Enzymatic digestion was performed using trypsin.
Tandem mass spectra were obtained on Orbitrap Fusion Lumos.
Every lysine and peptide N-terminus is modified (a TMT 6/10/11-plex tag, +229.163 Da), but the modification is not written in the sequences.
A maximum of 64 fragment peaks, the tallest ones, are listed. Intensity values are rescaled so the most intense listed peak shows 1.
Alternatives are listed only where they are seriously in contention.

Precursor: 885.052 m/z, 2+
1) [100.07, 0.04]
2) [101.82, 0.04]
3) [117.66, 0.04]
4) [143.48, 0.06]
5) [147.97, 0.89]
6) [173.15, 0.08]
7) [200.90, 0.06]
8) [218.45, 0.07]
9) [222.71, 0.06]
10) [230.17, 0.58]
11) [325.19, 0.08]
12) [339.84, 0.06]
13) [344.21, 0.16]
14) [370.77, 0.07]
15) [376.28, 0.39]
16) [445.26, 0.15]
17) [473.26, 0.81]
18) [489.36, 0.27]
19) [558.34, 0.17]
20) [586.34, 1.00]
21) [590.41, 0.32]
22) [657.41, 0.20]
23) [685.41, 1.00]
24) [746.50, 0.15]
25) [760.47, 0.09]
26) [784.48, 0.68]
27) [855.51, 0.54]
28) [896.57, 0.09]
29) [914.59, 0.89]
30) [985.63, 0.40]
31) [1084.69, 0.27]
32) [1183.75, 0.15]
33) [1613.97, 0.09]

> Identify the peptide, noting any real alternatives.
NELVVAPAGVTLK
Confidence: confident
Other candidates: none

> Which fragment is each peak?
{"y1": 376.28, "y2": 489.36, "y3": 590.41, "y5": 746.50, "y7": 914.59, "y8": 985.63, "y9": 1084.69, "y10": 1183.75, "b1": 344.21, "b2": 473.26, "b3": 586.34, "b4": 685.41, "b5": 784.48, "b6": 855.51, "y7-H2O": 896.57, "a2": 445.26, "a3": 558.34, "a4": 657.41, "internal PAGV": 325.19, "cleaved tag": 230.17}

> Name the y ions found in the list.
y1, y2, y3, y5, y7, y8, y9 and y10.

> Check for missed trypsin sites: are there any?
None.

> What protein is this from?
Inosine-5'-monophosphate dehydrogenase (IMPDH1, A0A8P0NQW4), residues 432 to 444 (other genes whose proteins hold it: 1).